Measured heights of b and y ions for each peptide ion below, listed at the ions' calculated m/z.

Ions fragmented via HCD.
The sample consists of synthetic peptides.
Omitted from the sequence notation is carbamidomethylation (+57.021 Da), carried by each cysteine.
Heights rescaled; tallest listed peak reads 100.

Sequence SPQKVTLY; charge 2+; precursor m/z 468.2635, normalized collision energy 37
182.081:100 "y1"
185.092:26 "b2"
295.165:15 "y2"
313.151:7 "b3"
321.184:7 "b6^2"
396.213:2 "y3"
424.747:19 "y7^2"
441.246:21 "b4"
495.281:2 "y4"
540.314:25 "b5"
641.362:28 "b6"
751.435:6 "y6"
754.446:5 "b7"
848.488:2 "y7"

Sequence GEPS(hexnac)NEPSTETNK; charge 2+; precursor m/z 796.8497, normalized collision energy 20
187.071:3 "b2"
261.156:1 "y2"
362.203:2 "y3"
491.246:1 "y4"
703.818:100 "y11^2"
776.378:16 "y7"
817.321:2 "b6"
905.421:3 "y8"
1019.464:2 "y9"
1406.628:1 "y11"

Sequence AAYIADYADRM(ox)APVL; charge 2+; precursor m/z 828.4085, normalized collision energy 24
143.081:2 "b2"
231.170:4 "y2"
306.145:76 "b3"
328.223:100 "y3"
399.260:10 "y4"
419.229:29 "b4"
490.266:14 "b5"
546.296:2 "y5"
555.764:6 "b10^2"
605.293:9 "b6"
629.282:24 "b11^2"
664.801:19 "b12^2"
675.840:2 "y12^2"
702.397:7 "y6"
713.327:10 "b13^2"
757.371:5 "y13^2"
762.861:7 "b14^2"
768.356:5 "b7"
817.424:12 "y7"
888.461:17 "y8"
954.420:1 "b9"
1051.524:13 "y9"
1110.521:4 "b10"
1166.551:26 "y10"
1237.588:38 "y11"
1257.557:7 "b11"
1328.594:66 "b12"
1350.672:7 "y12"

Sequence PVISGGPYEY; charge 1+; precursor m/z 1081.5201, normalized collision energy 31
197.128:100 "b2"
310.213:37 "b3"
311.124:13 "y2"
397.245:30 "b4"
454.266:19 "b5"
474.187:9 "y3"
511.287:42 "b6"
571.240:90 "y4"
608.340:11 "b7"
628.261:35 "y5"
685.283:16 "y6"
771.404:27 "b8"
772.315:26 "y7"
885.399:18 "y8"
900.446:43 "b9"

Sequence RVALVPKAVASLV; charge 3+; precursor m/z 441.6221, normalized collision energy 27
118.086:49 "y1"
231.170:7 "y2"
318.713:2 "b6^2"
327.214:2 "b3"
418.279:5 "b8^2"
440.298:20 "b4"
467.813:4 "b9^2"
488.308:3 "y5"
503.332:3 "b10^2"
539.366:100 "b5"
546.848:11 "b11^2"
603.390:6 "b12^2"
636.419:2 "b6"
764.514:6 "b7"
784.493:2 "y8"
835.551:2 "b8"

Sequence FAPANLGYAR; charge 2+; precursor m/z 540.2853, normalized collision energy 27
219.113:7 "b2"
409.219:1 "y3"
431.233:100 "y8^2"
466.241:12 "y4"
466.751:4 "y9^2"
579.325:4 "y5"
693.368:14 "y6"
764.405:8 "y7"
861.458:24 "y8"

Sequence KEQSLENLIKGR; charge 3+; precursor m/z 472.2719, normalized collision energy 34
175.119:66 "y1"
180.621:2 "y3^2"
232.140:39 "y2"
237.163:11 "y4^2"
258.145:6 "b2"
293.705:11 "y5^2"
350.727:11 "y6^2"
358.185:2 "b6^2"
360.235:100 "y3"
386.203:5 "b3"
471.790:56 "y8^2"
473.235:11 "b4"
473.319:81 "y4"
515.306:14 "y9^2"
579.336:9 "y10^2"
586.320:17 "b5"
586.404:17 "y5"
643.857:11 "y11^2"
700.446:41 "y6"
715.362:12 "b6"
829.489:12 "y7"
1029.605:9 "y9"

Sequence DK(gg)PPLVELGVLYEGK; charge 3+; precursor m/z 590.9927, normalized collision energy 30
147.113:3 "y1"
204.134:11 "y2"
333.177:11 "y3"
358.172:10 "b2"
439.753:7 "y8^2"
447.240:7 "b7^2"
455.225:4 "b3"
496.240:34 "y4"
504.274:4 "y9^2"
532.293:6 "b9^2"
609.324:35 "y5"
665.362:40 "b5"
707.403:14 "y13^2"
708.393:16 "y6"
764.430:32 "b6"
765.414:100 "y7"
878.498:22 "y8"
893.473:48 "b7"
1007.541:14 "y9"
1063.578:7 "b9"

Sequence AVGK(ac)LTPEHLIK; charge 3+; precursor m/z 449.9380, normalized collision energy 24
147.113:8 "y1"
171.113:30 "b2"
187.144:3 "y3^2"
228.134:47 "b3"
255.674:2 "y4^2"
260.197:4 "y2"
306.689:1 "b6^2"
368.721:21 "y6^2"
373.281:3 "y3"
398.240:6 "b4"
419.245:8 "y7^2"
475.787:6 "y8^2"
510.340:6 "y4"
511.324:6 "b5"
560.840:8 "y9^2"
589.351:100 "y10^2"
612.372:1 "b6"
638.885:8 "y11^2"
639.382:9 "y5"
736.435:55 "y6"
837.483:31 "y7"
950.567:29 "y8"

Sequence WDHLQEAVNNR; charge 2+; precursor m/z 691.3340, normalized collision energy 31
175.119:6 "y1"
289.162:3 "y2"
302.114:2 "b2"
403.205:14 "y3"
439.172:56 "b3"
502.273:11 "y4"
540.781:100 "y9^2"
552.257:18 "b4"
573.310:26 "y5"
598.294:24 "y10^2"
680.315:10 "b5"
702.353:37 "y6"
809.358:6 "b6"
830.411:81 "y7"
880.395:4 "b7"
943.496:50 "y8"
979.463:3 "b8"
1080.554:7 "y9"
1093.506:1 "b9"
1195.581:3 "y10"